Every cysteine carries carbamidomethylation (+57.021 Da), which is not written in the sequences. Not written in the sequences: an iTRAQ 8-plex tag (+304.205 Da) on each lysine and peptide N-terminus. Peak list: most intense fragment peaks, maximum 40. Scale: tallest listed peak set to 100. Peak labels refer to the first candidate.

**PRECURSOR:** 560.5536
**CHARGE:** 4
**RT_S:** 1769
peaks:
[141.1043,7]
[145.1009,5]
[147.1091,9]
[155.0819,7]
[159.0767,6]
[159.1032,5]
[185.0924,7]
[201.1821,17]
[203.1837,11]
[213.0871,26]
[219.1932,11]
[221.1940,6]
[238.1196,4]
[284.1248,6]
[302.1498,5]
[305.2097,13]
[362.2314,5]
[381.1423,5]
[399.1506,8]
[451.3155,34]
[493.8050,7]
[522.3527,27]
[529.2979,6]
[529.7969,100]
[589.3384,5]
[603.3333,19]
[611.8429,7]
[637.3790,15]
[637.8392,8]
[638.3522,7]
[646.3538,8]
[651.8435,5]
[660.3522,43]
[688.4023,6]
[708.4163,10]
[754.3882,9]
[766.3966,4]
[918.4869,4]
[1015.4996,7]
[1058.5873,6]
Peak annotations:
b8^2	529.7969
b10^2	660.3522
y1	451.3155
y2	522.3527
PD internal	213.0871
b9^2	603.3333
y3	637.3790
intact tag	305.2097
y4	708.4163
PDAD internal	399.1506
PD-CO internal	185.0924
PDA internal	284.1248
b8	1058.5873
b10-NH3^2	651.8435
b1	362.2314
b12^2	766.3966
Proposed sequence: GTVRPAGDFNPDADAK
Posterior probability: 99%
Modified residues: only the fixed ones
Theoretical neutral mass: 2238.1854 Da
Mass error: -0.1 ppm
Share of listed intensity explained: 66%
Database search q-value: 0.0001
Order not fixed by the main ion series: T2-D8, P11-D12

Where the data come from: Species: Capra hircus. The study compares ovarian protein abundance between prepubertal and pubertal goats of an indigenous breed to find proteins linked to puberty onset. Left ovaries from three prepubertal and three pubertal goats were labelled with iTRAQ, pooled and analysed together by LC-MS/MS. Experimental condition: strain: Anhui white goat; material: ovary; itraq mix: prepubertal and pubertal ovaries. Digestion was done with trypsin. The peptides were measured on Q Exactive HF.